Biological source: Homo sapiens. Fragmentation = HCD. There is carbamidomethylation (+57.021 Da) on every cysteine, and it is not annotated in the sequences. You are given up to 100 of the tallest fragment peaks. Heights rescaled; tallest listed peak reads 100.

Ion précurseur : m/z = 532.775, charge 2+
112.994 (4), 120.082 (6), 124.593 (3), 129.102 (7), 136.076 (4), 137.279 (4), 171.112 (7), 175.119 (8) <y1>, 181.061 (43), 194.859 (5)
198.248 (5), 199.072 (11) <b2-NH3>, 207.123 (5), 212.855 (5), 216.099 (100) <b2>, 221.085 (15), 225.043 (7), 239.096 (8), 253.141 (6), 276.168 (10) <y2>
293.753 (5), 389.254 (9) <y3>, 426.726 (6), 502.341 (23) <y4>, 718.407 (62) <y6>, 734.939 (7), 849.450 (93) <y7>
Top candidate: SQMSELLTR [almost certain]
Modified residues: none
Explained intensity: 67%
From protein: Actin-binding protein WASF1 (WASF1, Q92558)
Position in protein: 258-266
Taxon: Homo sapiens
Residues whose order the peaks leave open: S1-Q2, S4-E5